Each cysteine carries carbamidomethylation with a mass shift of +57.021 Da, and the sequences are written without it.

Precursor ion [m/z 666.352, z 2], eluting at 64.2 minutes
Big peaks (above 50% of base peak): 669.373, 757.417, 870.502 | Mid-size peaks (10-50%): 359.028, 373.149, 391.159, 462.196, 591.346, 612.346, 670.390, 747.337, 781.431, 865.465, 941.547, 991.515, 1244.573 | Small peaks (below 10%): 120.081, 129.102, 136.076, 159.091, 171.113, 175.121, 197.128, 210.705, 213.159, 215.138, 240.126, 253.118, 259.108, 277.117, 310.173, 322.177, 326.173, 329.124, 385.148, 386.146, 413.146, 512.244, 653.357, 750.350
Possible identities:
- [Formyl]-TFNAISPVGLER	90%
Mods: formylation on the N-terminus; Elemental formula: C59H94N16O19; Explained intensity: 54%; Bonds covered: 6 of 11
Peaks accounted for:
  175.12 y(1)
  670.39 y(6)
  757.42 y(7)
  870.50 y(8)
  941.55 y(9)
  277.12 b(2)
  391.16 b(3)
  462.20 b(4)
  653.36 y(6)-NH3
  259.11 b(2)-H2O
  373.15 b(3)-H2O
  171.11 GL internal
  197.13 PV internal
  120.08 immonium F

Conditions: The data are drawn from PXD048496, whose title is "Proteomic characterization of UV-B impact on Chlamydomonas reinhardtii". Organism(s): Chlamydomonas reinhardtii. Proteins were cut into peptides with trypsin. The spectra were recorded on Q Exactive HF.